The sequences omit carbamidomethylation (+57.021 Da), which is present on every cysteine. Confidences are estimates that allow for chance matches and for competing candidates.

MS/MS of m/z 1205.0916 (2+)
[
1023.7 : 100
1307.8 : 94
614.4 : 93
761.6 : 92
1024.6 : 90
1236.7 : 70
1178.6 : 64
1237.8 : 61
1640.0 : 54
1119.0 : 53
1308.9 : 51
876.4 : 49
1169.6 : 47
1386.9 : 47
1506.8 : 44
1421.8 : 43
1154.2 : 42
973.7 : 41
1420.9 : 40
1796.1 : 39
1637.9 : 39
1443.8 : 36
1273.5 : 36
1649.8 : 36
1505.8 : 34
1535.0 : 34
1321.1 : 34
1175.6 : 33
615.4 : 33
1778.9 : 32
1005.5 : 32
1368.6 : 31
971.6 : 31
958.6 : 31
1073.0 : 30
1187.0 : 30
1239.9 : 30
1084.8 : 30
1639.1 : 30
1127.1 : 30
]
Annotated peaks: 614.4 (y5), 761.6 (y6 +F), 876.4 (y7 +D), 1023.7 (y8 +F), 1236.7 (y10 +NV), 1307.8 (y11 +A), 1420.9 (y12 +I), 1386.9 (b13), 1796.1 (b16 +FDF), 971.6 (b9-H2O), 1084.8 (b10-H2O), 615.4 (y5 13C), 1237.8 (y10 13C), 1308.9 (y11 13C), 1421.8 (y12 13C)
Putative IDs:
- EMALNTLSEIANVFDFPDLNR: 0.90
Modified residues: none
Elemental formula: C106H165N27O35S
Monoisotopic mass: 2408.1682 Da
Bond coverage: 7 of 20
Observed mass: 2408.169 Da
Stretches of unproven order: E1-E9, N12-V13, P17-R21

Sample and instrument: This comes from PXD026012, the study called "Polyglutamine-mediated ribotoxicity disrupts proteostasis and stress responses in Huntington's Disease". Species listed for the study: Homo sapiens and Mus musculus. Polysome or detergent-resistant aggregate proteins precipitated with methanol-chloroform, reduced, alkylated and trypsin digested in urea. Peptides were separated by nanoLC on a C18 EASY-Spray column and analysed by data-dependent MS/MS on a Q Exactive Plus or Orbitrap Elite. The sample: method: CID, ion trap MS/MS peak list (MaxQuant). Protease used: trypsin. Fragment m/z values are accurate only to about 0.5.